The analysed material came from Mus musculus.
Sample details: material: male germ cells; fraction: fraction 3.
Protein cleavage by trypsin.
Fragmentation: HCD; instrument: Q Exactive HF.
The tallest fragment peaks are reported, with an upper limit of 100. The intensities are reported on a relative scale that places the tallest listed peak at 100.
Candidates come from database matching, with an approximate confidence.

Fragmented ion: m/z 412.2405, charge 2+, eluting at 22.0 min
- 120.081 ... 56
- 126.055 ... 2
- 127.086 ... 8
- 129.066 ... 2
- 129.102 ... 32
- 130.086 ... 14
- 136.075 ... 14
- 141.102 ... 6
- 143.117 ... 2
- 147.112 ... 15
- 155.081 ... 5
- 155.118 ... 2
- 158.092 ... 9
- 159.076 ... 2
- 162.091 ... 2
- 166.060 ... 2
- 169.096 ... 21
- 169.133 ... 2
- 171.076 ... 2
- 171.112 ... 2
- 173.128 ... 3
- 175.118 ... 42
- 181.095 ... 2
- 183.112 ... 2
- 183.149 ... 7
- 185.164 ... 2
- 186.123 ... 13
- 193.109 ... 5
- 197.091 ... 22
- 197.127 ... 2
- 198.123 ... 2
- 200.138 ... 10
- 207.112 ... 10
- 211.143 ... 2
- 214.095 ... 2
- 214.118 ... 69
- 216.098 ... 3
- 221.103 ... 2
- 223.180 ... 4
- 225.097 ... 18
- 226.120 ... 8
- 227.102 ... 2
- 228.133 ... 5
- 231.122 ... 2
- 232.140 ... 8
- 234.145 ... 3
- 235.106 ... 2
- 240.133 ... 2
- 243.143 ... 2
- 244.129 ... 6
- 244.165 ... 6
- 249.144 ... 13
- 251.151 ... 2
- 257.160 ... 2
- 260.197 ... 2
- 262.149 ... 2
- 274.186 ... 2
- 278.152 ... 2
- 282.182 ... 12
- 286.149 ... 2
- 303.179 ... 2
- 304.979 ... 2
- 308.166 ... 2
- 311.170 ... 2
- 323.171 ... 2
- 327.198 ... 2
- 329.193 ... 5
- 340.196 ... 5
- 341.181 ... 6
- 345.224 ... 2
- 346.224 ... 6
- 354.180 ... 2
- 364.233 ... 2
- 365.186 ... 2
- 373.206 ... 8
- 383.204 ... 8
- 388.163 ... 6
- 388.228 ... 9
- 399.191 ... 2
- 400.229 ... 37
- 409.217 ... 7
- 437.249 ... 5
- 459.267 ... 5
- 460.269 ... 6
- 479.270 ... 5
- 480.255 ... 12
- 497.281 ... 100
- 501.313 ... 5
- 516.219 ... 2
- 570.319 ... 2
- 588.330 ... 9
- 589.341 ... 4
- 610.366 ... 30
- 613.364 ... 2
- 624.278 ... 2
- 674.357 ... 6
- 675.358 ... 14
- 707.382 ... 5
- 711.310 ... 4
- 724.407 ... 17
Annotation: {"175.118": "y(1)+", "303.179": "y(2)+", "400.229": "y(3)+", "497.281": "y(4)+", "249.144": "y(4)++", "610.366": "y(5)+", "724.407": "y(6)+", "214.118": "b(2)+", "327.198": "b(3)+", "158.092": "y(1)-NH3+", "286.149": "y(2)-NH3+", "383.204": "y(3)-NH3+", "479.270": "y(4)-H2O+", "480.255": "y(4)-NH3+", "707.382": "y(6)-NH3+", "197.091": "b(2)-NH3+", "186.123": "a(2)+", "183.149": "internal-LP-CO", "198.123": "internal-PQ-CO", "200.138": "internal-NL-CO", "211.143": "internal-LP", "226.120": "internal-PQ", "228.133": "internal-NL", "323.171": "internal-PPQ"}
Top candidate: VNLPPQR
ID confidence: almost certain, 99%
Elemental formula: C36H62N12O10 | Monoisotopic mass: 822.4712 Da | Bond coverage: 6 of 6 | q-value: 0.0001 | Protein match: Processing of 1, ribonuclease P/MRP family, (S. cerevisiae) (Pop1, Q8K205) | Measured neutral mass: 822.466 Da | Residues the ladder does not order: none